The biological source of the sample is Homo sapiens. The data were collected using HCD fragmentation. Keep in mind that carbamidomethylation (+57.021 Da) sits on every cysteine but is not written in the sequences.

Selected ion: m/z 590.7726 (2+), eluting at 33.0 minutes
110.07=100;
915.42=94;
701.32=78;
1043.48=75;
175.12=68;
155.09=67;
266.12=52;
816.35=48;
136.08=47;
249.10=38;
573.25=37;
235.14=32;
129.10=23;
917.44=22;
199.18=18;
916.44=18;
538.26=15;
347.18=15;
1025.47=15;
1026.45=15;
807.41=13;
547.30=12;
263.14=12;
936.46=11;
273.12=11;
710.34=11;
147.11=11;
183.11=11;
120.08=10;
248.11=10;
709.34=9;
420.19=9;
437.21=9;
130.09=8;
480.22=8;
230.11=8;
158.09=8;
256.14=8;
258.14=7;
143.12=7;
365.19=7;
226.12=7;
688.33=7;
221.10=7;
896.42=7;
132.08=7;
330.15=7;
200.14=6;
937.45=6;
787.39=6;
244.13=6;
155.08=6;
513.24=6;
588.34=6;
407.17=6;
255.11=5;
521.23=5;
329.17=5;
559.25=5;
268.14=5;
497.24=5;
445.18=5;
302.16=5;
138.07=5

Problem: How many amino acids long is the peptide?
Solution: Length: 9 residues.

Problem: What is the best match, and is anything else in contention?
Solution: HQVDYTFDR
Match confidence: very high, 99%
Alternatives: none

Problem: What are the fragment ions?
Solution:
y1 +R 175.12
y3 +FD 437.21
y4 +T 538.26
y5 +Y 701.32
y6 +D 816.35
y7 +V 915.42
y8 +Q 1043.48
b2 +HQ 266.12
b3 +V 365.19
b4 +D 480.22
y1-NH3 158.09
y2-NH3 273.12
y3-NH3 420.19
y4-NH3 521.23
y8-H2O 1025.47
y8-NH3 1026.45
y8-H2O++ 513.24
b2-H2O 248.11
b2-NH3 249.10
b3-H2O 347.18
imm(H) 110.07
imm(F) 120.08
imm(Y) 136.08

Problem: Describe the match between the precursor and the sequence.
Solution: The mass error is -0.2 ppm, as the calculated m/z is 590.7727.

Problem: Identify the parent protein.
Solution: Tumor necrosis factor alpha-induced protein 8 (TNFAIP8, O95379), residues 117 to 125.

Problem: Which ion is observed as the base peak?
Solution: You are looking at imm(H) at m/z 110.07, which corresponds to the immonium ion of histidine.